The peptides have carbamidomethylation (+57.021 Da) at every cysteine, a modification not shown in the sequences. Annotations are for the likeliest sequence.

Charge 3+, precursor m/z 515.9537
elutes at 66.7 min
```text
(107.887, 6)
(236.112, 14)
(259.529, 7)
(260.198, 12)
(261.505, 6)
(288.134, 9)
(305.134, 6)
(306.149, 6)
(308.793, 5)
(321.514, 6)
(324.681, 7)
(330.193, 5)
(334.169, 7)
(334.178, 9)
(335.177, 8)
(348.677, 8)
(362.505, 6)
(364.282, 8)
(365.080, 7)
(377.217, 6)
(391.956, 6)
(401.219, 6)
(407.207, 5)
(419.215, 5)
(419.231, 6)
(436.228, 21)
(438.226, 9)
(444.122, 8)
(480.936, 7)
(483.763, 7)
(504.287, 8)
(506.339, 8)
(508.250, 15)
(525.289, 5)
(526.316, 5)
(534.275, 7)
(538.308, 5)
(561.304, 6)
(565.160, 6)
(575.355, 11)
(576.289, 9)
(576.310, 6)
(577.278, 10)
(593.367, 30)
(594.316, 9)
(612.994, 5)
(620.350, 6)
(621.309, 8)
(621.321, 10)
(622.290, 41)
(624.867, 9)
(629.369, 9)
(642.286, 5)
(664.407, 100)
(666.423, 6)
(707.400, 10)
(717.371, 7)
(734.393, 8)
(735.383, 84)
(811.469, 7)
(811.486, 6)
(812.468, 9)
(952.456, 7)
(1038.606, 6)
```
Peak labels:
260.198,y2 +LK
506.339,y4 +FV
593.367,y5 +S
664.407,y6 +A
811.469,y7 +F
1038.606,y9 +NL
508.250,b5
622.290,b6 +N
735.383,b7 +L
575.355,y5-H2O
707.400,y13-NH3++
717.371,b7-H2O
334.178,internal-SFV
419.231,internal-LFAS
Possible peptides: {"N[Deamidated]AIHANLFASFVLK": 0.75, "NAIHAN[Deamidated]LFASFVLK": 0.15}
Protein match: Glucagon receptor (GCGR, P47871)
Position in protein: 174-187
Organism: Homo sapiens
Precursor neutral mass: 1544.839 Da

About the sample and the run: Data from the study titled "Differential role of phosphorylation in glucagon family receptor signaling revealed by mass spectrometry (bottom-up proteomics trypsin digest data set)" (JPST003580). The material is from Homo sapiens. The sample: strain: FreeStyle 293-F; material: cells; treatment: glucagon (1-29); dose: 1 µM; time: 10 min. The protein sample was treated with trypsin for digestion.